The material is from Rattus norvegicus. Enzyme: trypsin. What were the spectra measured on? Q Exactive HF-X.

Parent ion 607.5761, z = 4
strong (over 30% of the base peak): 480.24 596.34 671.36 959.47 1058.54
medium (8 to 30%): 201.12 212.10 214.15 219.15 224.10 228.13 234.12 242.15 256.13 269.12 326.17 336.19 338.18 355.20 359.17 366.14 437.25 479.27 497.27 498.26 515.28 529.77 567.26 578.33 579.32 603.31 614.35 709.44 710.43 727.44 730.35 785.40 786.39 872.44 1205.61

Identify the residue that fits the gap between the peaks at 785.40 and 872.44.
The spacing comes out at 87.04. That corresponds to serine (S), residue mass 87.03.

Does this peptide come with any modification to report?
No, none to report.

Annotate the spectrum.
338.18: y2 +YR, 437.25: y3 +V, 671.36: y5 +PH, 336.19: y5++, 785.40: y6 +N, 872.44: y7 +S, 959.47: y8 +S, 480.24: y8++, 1058.54: y9 +V, 529.77: y9++, 1205.61: y10 +F, 603.31: y10++, 242.15: b2 +QI, 515.28: b5 +TAT, 614.35: b6 +V, 727.44: b7 +L, 326.17: b3-NH3, 497.27: b5-H2O, 498.26: b5-NH3, 596.34: b6-H2O, 359.17: int(PNF)

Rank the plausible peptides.
QITATVLINGPNFVSSNPHVYR
Confidence in the match: secure

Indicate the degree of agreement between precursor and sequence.
The expected m/z is 607.5749, making the error +1.9 ppm.

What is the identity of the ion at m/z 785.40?
Identity of m/z 785.40: y6 - the last 6 residues (NPHVYR), charge 1+.